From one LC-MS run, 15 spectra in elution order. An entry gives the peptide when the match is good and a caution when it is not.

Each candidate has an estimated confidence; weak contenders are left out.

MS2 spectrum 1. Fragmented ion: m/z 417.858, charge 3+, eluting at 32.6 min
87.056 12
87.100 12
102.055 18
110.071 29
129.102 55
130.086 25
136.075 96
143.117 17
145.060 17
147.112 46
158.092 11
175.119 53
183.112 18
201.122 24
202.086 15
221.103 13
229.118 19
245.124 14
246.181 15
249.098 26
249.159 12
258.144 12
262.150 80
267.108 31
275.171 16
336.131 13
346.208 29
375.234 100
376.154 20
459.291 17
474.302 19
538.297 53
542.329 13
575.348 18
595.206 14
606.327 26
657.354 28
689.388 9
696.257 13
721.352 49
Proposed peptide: EHSN[Deamidated]SGTYISR
Assignment confidence: fairly high, 95%
Competing matches: none found
Calculated mass: 1250.5527 Da
Assignments: a1 = 102.06; immonium H = 110.07; immonium Y = 136.08; int. SG = 145.06; y1-NH3 = 158.09; y1 = 175.12; int. IS-H2O = 183.11; int. IS = 201.12; y2-NH3 = 245.12; b2-H2O = 249.10; y2 = 262.15; b2 = 267.11; b3-H2O = 336.13; y3 = 375.23; y4 = 538.30; b6-H2O = 595.21; b7-H2O = 696.26

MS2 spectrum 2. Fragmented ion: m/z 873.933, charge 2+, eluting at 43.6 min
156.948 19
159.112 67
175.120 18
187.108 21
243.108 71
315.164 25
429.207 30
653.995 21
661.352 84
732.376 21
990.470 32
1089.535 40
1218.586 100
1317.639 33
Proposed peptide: SVQNVEVEEAPSSDKK as its M+1 isotope
Assignment confidence: high, 99%
Competing matches: none found
Calculated mass: 1744.8479 Da
Assignments: a2 = 159.11; b2 = 187.11; int. QN = 243.11; b3 = 315.16; b4 = 429.21; y6 = 661.35; y7 = 732.38; y9 = 990.47; y10 = 1089.54; y11 = 1218.59; y12 = 1317.64

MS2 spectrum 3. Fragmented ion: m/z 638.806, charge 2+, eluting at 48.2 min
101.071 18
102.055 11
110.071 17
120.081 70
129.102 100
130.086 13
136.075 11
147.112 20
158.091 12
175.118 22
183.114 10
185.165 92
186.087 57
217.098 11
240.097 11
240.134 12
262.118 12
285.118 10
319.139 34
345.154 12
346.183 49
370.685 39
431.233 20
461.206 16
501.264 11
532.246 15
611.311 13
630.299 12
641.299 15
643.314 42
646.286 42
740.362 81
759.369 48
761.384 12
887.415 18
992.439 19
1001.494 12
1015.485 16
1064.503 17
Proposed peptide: FNGAQLNAN[Deamidated]GNR
Assignment confidence: high, 98%
Competing matches: none found
Calculated mass: 1275.5956 Da
Assignments: immonium Q = 101.07; immonium F = 120.08; y1-NH3 = 158.09; y1 = 175.12; b2 = 262.12; b3 = 319.14; y3 = 346.18; y4 = 461.21; y5 = 532.25; y6 = 646.29; y7 = 759.37; y10 = 1015.49

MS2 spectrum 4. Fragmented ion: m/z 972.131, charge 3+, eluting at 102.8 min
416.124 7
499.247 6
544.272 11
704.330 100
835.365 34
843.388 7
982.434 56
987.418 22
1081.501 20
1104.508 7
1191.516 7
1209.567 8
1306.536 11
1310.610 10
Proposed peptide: TSQNITSGVDTPTTAQTQVFMPSSGNSR as its M+2 isotope
Assignment confidence: fairly high, 90%
Competing matches: none found
Calculated mass: 2911.3618 Da
Assignments: int. PTTAQ = 499.25; b5 = 544.27; y7 = 704.33; y8 = 835.37; y9 = 982.43; y10 = 1081.50; b11 = 1104.51; y11 = 1209.57; y12 = 1310.61

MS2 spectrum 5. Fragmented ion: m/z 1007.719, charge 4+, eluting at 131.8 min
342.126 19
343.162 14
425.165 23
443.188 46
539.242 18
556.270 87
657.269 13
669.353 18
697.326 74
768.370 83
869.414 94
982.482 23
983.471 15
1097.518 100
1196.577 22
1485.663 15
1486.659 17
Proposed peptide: INDNVIQSNSNSNNRVDNPEDTVDSSVDITAFYDPR as its M+3 isotope
Assignment confidence: medium, 80%
Competing matches: something else [very low, 20%]
Assignments: int. PED = 342.13; b3 = 343.16; int. NDNV = 443.19; b5-NH3 = 539.24; b5 = 556.27; int. PEDTVD = 657.27; b6 = 669.35; y5 = 697.33; y6 = 768.37; y7 = 869.41; y8 = 982.48; y9 = 1097.52; y10 = 1196.58; y13 = 1485.66; y13 isotope = 1486.66

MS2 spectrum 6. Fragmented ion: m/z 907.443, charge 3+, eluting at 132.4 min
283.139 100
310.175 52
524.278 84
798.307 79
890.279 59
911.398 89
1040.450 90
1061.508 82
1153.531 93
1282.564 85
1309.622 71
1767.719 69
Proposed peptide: LGAPGQPGLYINQQELELEEDDYK as its M+1 isotope
Assignment confidence: fairly high, 90%
Competing matches: none found
Calculated mass: 2718.3025 Da
Assignments: int. PGQ = 283.14; y2 = 310.18; b6 = 524.28; y6 = 798.31; y7 = 911.40; y8 = 1040.45; y9 = 1153.53; y10 = 1282.56

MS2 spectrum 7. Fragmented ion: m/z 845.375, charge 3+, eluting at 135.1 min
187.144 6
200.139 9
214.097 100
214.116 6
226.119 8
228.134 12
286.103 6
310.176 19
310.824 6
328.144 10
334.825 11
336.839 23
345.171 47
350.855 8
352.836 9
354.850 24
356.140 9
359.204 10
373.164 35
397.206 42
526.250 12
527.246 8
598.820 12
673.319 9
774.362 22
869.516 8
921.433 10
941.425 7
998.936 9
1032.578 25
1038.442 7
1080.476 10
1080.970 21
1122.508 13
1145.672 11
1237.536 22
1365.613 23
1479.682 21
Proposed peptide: WWYDSTDVNKDSNFTFESYK as its M+2 isotope
Assignment confidence: high, 99%
Competing matches: none found
Calculated mass: 2531.0917 Da
Assignments: int. VN = 214.12; y2 = 310.18; a2 = 345.17; b2 = 373.16; y3 = 397.21; y4 = 526.25; y5 = 673.32; y6 = 774.36; y7 = 921.43; y16^2 = 941.43; y17^2 = 998.94; y18^2 = 1080.48; y18^2 isotope = 1080.97; y9 = 1122.51; y10 = 1237.54; y11 = 1365.61; y12 = 1479.68

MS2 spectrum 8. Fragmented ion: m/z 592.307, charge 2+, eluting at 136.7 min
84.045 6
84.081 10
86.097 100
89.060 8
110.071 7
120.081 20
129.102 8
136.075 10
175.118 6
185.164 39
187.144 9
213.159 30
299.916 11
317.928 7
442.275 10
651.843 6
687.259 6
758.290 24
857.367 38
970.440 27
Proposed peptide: VLIVAC[Methylthio]DTFR as its M+1 isotope
Assignment confidence: high, 99%
Competing matches: none found
Calculated mass: 1181.5937 Da
Assignments: immonium L/I = 86.10; immonium F = 120.08; y1 = 175.12; a2 = 185.16; b2 = 213.16; y5 = 687.26; y6 = 758.29; y7 = 857.37; y8 = 970.44

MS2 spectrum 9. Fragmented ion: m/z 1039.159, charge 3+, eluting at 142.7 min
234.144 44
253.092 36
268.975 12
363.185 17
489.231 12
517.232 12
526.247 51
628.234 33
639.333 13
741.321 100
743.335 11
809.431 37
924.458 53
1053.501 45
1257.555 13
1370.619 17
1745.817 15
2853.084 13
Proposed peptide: DHPDYIPGTFNIYSSQNLEN[Deamidated]GIIYESK
Assignment confidence: fairly high, 90%
Competing matches: none found
Calculated mass: 3114.4458 Da
Assignments: y2 = 234.14; b2 = 253.09; y3 = 363.19; int. PDYI = 489.23; y4 = 526.25; b5 = 628.23; y5 = 639.33; b6 = 741.32; y7 = 809.43; y8 = 924.46; y9 = 1053.50; b11 = 1257.56; b12 = 1370.62; y15 = 1745.82

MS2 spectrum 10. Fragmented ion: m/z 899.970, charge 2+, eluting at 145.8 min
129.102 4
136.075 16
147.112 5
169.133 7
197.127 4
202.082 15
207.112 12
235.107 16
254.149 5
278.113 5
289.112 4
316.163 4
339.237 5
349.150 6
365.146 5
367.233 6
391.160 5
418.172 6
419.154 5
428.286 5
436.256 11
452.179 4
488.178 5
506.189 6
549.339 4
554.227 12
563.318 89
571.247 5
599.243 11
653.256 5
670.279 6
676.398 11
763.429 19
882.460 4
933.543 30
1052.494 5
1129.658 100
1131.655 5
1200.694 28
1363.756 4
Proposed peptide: FSSNYAPVGISLPAFTK
Assignment confidence: high, 99%
Competing matches: none found
Calculated mass: 1797.9301 Da
Assignments: y1-H2O = 129.10; immonium Y = 136.08; y1 = 147.11; int. PV-CO = 169.13; int. PV = 197.13; int. SN = 202.08; a2 = 207.11; b2 = 235.11; int. PVG = 254.15; int. NY = 278.11; int. SSN = 289.11; int. PAF = 316.16; int. NYA = 349.15; int. SNY = 365.15; int. PVGI = 367.23; b4-H2O = 418.17; b4-NH3 = 419.15; int. SSNY = 452.18; y5 = 563.32; a5 = 571.25; b5 = 599.24; b6-NH3 = 653.26; b6 = 670.28; y6 = 676.40; y7 = 763.43; y9 = 933.54; y11 = 1129.66; y12 = 1200.69; y13 = 1363.76

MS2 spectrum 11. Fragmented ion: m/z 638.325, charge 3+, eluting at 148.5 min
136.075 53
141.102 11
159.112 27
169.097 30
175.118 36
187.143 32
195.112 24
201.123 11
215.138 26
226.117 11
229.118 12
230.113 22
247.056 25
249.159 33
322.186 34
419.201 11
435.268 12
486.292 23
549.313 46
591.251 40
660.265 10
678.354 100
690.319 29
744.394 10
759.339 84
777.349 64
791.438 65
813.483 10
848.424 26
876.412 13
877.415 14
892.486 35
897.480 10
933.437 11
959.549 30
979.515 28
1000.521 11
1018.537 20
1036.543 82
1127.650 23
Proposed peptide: FRN[Deamidated]GDVSVGSTLENIFR as its M+1 isotope
Assignment confidence: fairly high, 90%
Competing matches: none found
Calculated mass: 1910.9486 Da
Assignments: y1 = 175.12; int. TL-CO = 187.14; int. TL = 215.14; y2 = 322.19; b3 = 419.20; y3 = 435.27; y4 = 549.31; b5 = 591.25; y5 = 678.35; b6 = 690.32; b7-H2O = 759.34; b7 = 777.35; y6 = 791.44; a8 = 848.42; b8 = 876.41; b8 isotope = 877.42; y7 = 892.49; b9 = 933.44; y8 = 979.52; y9-H2O = 1018.54; y9 = 1036.54

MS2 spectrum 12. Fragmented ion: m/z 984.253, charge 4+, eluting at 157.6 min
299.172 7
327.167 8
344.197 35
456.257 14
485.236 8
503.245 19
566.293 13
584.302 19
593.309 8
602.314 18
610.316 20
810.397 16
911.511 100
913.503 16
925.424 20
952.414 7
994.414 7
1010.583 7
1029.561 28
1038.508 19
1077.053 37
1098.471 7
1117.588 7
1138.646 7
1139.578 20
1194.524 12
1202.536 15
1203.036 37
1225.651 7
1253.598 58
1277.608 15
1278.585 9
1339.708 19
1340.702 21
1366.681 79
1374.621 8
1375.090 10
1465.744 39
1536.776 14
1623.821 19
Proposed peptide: IFLQGLIDDDKM[Oxidation]PYIPGSQETTLNSQVPEFLLHR as its M+3 isotope
Assignment confidence: low, 45%
Competing matches: IFLQ[Deamidated]GLIDDDKM[Oxidation]PYIPGSQETTLNSQVPEFLLHR as its M+2 isotope [very low, 10%]; something else [low, 45%]
The 1 Da shift has two readings: isotope or deamidation.
Assignments under the best match: int. LQG = 299.17; y7^2 = 456.26; y7 = 911.51; y8 = 1010.58; y19^2 = 1077.05; y9 = 1138.65; y10 = 1225.65; y11 = 1339.71; y11 isotope = 1340.70; b29^2 = 1623.82

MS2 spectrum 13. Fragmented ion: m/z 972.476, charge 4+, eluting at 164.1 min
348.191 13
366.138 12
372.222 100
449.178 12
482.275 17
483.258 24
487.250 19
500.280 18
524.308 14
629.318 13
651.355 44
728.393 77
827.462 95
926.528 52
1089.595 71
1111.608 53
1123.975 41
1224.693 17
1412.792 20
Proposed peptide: FLSEAIMNEYGHEDYFN[Deamidated]NALLSTLNAVVVEQPQK as its M+2 isotope
Assignment confidence: very low, 30%
Competing matches: FLSEAIMN[Deamidated]EYGHEDYFNNALLSTLNAVVVEQPQK as its M+2 isotope [very low, 30%]; FLSEAIMNEYGHEDYFNN[Deamidated]ALLSTLNAVVVEQPQK as its M+2 isotope [very low, 20%]; FLSEAIMNEYGHEDYFNNALLSTLNAVVVEQPQK as its M+3 isotope [very low, 10%]
The 1 Da shift has two readings: isotope or deamidation.
Assignments under the best match: b3 = 348.19; y3 = 372.22; y4-H2O = 482.28; y4-NH3 = 483.26; y4 = 500.28; y5 = 629.32; y6 = 728.39; y7 = 827.46; y8 = 926.53; y10 = 1111.61; b19^2 = 1123.98; y11 = 1224.69

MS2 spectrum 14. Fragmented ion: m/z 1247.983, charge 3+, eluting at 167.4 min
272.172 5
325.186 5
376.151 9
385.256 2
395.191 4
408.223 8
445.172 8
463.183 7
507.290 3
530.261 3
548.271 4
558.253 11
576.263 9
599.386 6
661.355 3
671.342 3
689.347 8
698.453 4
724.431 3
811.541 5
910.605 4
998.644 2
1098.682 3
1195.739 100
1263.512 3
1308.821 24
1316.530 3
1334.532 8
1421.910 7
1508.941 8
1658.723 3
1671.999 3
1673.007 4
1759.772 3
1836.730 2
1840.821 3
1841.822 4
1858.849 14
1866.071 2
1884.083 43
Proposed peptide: VDSNSDN[Deamidated]NSSNKAPNITVPDYSIIPTSVLVTLLPR
Assignment confidence: very low, 25%
Competing matches: VDSN[Deamidated]SDNNSSNKAPNITVPDYSIIPTSVLVTLLPR [very low, 25%]; VDSNSDNN[Deamidated]SSNKAPNITVPDYSIIPTSVLVTLLPR [very low, 25%]; VDSNSDNNSSN[Deamidated]KAPNITVPDYSIIPTSVLVTLLPR [very low, 20%]
The peaks do not settle the modification site.
Assignments under the best match: y2 = 272.17; int. PNI = 325.19; int. PDY = 376.15; y3 = 385.26; int. PDYS = 463.18; int. PDYSI = 576.26; y5 = 599.39; int. PDYSII = 689.35; y6 = 698.45; y7 = 811.54; y8 = 910.61; y10 = 1098.68; y11 = 1195.74; b12 = 1263.51; y12 = 1308.82; b13-H2O = 1316.53; b13 = 1334.53; y13 = 1421.91; y14 = 1508.94; b16 = 1658.72; y15 = 1672.00; y15 isotope = 1673.01; b17 = 1759.77; b18-H2O = 1840.82; b18-NH3 = 1841.82; b18 = 1858.85; y17-H2O = 1866.07; y17 = 1884.08

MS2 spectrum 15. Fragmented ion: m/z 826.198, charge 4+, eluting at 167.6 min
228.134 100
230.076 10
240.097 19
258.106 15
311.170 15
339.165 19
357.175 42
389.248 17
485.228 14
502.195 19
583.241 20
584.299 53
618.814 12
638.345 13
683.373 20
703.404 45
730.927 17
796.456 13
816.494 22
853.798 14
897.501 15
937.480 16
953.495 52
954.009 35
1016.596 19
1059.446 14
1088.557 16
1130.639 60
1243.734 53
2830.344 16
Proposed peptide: NIEQVVLTNIGNVNDYGNVINTVISNINKK as its M+2 isotope
Assignment confidence: high, 98%
Competing matches: none found
Calculated mass: 3298.7521 Da
Assignments: b2 = 228.13; int. ND = 230.08; int. EQ-H2O = 240.10; int. EQ = 258.11; b3-H2O = 339.17; b3 = 357.18; y3 = 389.25; b4 = 485.23; b5 = 584.30; b6 = 683.37; y6 = 703.40; b7 = 796.46; y7 = 816.49; b8 = 897.50; y17^2 = 953.50; y9 = 1016.60; y20^2 = 1088.56; y10 = 1130.64; y11 = 1243.73

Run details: Source species: Saccharomyces cerevisiae. Recorded for this sample: material: whole cell lysate, affinity pulldown eluate; medium: YPD; time: mid-exponential phase. The proteins were cleaved with trypsin. Tandem mass spectra were obtained on Q Exactive.